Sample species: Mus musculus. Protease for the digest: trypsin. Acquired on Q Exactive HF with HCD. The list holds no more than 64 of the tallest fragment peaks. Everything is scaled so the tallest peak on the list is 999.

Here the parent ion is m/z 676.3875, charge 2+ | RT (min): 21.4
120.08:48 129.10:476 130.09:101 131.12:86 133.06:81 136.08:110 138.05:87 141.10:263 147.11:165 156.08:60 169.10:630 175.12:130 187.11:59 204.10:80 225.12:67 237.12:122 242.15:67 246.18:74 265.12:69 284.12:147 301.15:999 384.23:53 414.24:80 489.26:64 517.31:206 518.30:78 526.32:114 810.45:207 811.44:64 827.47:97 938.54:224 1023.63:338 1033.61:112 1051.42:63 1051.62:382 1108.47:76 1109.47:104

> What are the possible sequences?
QVRPVTEKLPAN [0.99]

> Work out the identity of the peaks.
133.06: y1+ | 204.10: y2+ | 301.15: y3+ | 414.24: y4+ | 384.23: b3+ | 810.45: b7+ | 938.54: b8+ | 1051.62: b9+ | 526.32: b9++ | 284.12: y3-NH3+ | 1033.61: b9-H2O+ | 517.31: b9-H2O++ | 1023.63: a9+ | 141.10: internal PA-CO | 169.10: internal PA